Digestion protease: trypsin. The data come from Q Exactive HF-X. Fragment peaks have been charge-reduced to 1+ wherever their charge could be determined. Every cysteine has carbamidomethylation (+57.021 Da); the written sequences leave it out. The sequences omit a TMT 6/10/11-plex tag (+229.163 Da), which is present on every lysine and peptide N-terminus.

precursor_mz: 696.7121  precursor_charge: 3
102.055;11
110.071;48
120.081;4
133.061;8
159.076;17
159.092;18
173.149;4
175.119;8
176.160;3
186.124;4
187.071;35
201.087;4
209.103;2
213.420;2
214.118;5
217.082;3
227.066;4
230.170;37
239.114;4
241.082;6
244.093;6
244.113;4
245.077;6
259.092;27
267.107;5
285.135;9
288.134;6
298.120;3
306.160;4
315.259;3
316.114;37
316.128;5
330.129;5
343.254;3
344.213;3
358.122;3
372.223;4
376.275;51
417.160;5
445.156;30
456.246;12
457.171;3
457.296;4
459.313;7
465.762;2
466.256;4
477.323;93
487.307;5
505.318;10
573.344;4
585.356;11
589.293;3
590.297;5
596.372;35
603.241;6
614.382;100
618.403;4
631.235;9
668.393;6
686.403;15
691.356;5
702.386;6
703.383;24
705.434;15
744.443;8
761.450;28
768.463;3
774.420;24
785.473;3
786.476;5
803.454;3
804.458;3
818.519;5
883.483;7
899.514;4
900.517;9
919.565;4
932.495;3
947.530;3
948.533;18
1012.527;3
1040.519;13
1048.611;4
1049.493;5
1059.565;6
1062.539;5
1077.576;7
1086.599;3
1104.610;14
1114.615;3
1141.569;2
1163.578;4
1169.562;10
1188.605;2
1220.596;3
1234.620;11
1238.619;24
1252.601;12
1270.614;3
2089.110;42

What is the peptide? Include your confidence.
ASSLDAHEETISIEK (firm)

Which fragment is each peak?
y1 376.28; y2 505.32; y3 618.40; y4 705.43; y5 818.52; y6 919.57; y7 1048.61; b5 703.38; b6 774.42; b7^2 456.25; b8 1040.52; b9 1169.56; b10 1270.61; y2-H2O 487.31; y4-H2O^2 344.21; b10-H2O 1252.60; a8 1012.53; a9 1141.57; imm(E) 102.06; imm(H) 110.07; tag ion 230.17

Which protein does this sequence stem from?
Serine/threonine-protein phosphatase 4 regulatory subunit 1 (PPP4R1, Q8TF05), residues 536 to 550.

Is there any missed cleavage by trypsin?
None present.

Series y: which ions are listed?
y1, y2, y3, y4, y5, y6 and y7.

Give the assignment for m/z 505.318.
Ion y2 is the peak at m/z 505.318: the last 2 residues (EK), charge 1+.